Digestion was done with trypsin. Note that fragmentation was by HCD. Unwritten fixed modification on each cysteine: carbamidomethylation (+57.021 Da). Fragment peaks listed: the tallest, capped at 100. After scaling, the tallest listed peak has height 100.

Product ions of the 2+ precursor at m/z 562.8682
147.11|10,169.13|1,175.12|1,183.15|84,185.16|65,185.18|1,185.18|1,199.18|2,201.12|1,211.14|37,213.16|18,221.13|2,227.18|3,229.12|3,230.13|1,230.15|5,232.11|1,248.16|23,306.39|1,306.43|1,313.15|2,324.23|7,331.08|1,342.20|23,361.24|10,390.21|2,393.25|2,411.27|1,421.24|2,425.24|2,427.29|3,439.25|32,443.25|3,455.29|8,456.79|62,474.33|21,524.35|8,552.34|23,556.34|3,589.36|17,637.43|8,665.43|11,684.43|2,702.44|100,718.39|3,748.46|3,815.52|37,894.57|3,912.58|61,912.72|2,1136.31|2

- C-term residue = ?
  Lysine (K)

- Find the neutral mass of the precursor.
  It comes to 1123.722 Da, via (m/z − 1.00728) × 2.

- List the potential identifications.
  * IVPILDLLTK (confidence 99%)

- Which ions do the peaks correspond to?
  y1 = 147.11 | internal-PI-CO = 183.15 | a2 = 185.16 | internal-IL-CO = 199.18 | internal-LD-CO = 201.12 | internal-PI = 211.14 | b2 = 213.16 | internal-IL = 227.18 | internal-LD = 229.12 | y2-H2O = 230.15 | y2 = 248.16 | internal-PIL = 324.23 | internal-ILD = 342.20 | y3 = 361.24 | internal-PILD = 439.25 | internal-DLLT = 443.25 | internal-ILDL = 455.29 | y8²⁺ = 456.79 | y4 = 474.33 | internal-PILDL = 552.34 | y5 = 589.36 | y6-H2O = 684.43 | y6 = 702.44 | y7 = 815.52 | y8-H2O = 894.57 | y8 = 912.58